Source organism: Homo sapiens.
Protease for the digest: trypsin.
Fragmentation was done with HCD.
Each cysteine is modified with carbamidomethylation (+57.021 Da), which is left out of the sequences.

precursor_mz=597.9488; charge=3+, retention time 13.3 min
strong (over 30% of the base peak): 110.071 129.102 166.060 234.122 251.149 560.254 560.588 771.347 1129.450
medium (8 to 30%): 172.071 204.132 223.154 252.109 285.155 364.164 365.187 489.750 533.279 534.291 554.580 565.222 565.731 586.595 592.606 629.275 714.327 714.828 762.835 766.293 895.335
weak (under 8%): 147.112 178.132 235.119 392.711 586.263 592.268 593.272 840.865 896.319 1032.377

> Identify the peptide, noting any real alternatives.
IHNGLKPHECNQCGK (confidence 99%)

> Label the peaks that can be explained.
147.112 (y1) | 204.132 (y2) | 364.164 (y3) | 766.293 (y6) | 895.335 (y7) | 1032.377 (y8) | 1129.450 (y9) | 565.222 (y9^2+) | 629.275 (y10^2+) | 714.327 (y12^2+) | 771.347 (y13^2+) | 560.254 (y14^3+) | 251.149 (b2) | 365.187 (b3) | 714.828 (b12^2+) | 129.102 (y1-H2O) | 762.835 (y13-NH3^2+) | 223.154 (a2) | 592.268 (precursor-NH3^3+) | 172.071 (NG internal) | 235.119 (PH internal) | 252.109 (HN internal) | 285.155 (NGL internal) | 110.071 (immonium H) | 560.588 (y14^3+ isotope)